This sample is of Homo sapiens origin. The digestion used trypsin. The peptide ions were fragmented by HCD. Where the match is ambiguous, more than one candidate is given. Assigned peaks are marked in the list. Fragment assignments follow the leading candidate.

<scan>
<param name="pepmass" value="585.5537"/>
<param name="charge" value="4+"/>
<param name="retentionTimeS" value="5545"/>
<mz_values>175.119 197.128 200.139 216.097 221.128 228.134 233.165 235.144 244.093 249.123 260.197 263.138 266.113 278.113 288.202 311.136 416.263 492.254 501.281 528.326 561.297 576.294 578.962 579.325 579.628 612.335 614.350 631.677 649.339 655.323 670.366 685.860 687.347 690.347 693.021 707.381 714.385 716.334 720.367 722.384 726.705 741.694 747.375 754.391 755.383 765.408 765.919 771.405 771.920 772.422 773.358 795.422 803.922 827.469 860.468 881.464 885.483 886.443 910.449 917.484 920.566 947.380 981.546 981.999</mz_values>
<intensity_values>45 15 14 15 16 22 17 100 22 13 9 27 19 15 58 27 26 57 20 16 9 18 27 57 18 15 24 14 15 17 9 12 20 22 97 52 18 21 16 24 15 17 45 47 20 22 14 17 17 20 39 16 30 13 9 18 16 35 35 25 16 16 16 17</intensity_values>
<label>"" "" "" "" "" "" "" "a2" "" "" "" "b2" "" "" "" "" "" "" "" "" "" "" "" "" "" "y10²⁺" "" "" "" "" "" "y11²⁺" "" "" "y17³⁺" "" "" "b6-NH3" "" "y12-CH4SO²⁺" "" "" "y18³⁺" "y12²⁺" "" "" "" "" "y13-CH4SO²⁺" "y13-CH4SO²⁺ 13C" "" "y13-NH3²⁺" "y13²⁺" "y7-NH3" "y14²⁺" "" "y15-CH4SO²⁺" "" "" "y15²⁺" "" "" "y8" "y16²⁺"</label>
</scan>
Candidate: VYNENLVHM[Oxidation]IEHAQKELQK
Reliability: almost certain
Modified residues: oxidation on M9
Elemental formula: C102H163N29O32S
Precursor mass error: +5.0 ppm
Protein's organism: Homo sapiens
Neutral mass: 2338.186 Da